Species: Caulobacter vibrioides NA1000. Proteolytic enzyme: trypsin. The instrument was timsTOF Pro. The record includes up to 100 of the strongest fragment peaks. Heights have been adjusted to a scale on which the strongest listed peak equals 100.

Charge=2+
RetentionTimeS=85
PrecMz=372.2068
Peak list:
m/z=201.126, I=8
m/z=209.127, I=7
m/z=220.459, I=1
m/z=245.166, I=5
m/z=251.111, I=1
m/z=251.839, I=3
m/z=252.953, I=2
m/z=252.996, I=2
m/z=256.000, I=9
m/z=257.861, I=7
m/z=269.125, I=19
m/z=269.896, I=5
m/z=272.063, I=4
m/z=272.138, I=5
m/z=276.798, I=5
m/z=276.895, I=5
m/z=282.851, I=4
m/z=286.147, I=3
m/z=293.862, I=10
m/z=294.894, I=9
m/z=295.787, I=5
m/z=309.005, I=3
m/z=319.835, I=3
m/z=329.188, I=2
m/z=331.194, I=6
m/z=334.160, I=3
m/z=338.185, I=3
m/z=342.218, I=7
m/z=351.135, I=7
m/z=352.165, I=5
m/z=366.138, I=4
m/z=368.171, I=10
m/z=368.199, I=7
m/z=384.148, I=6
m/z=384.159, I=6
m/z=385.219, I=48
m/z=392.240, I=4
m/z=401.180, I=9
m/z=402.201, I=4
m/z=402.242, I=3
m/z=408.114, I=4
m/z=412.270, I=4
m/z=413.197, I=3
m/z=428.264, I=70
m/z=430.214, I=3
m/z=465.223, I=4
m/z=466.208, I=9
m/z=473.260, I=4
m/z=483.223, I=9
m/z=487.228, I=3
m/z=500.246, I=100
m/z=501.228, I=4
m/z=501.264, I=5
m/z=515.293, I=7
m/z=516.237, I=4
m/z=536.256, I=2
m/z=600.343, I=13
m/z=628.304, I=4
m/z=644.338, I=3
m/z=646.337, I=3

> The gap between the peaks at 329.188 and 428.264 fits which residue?
Gap 99.076: valine (V), residue mass 99.068.

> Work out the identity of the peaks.
329.188 = y3 +GPR | 428.264 = y4 +V | 201.126 = b2 +LS

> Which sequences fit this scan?
LSDVGPR (very likely, 85%) or none of these (long shot, 15%)

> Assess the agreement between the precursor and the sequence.
With a calculated m/z of 372.2060, the error comes to +2.3 ppm.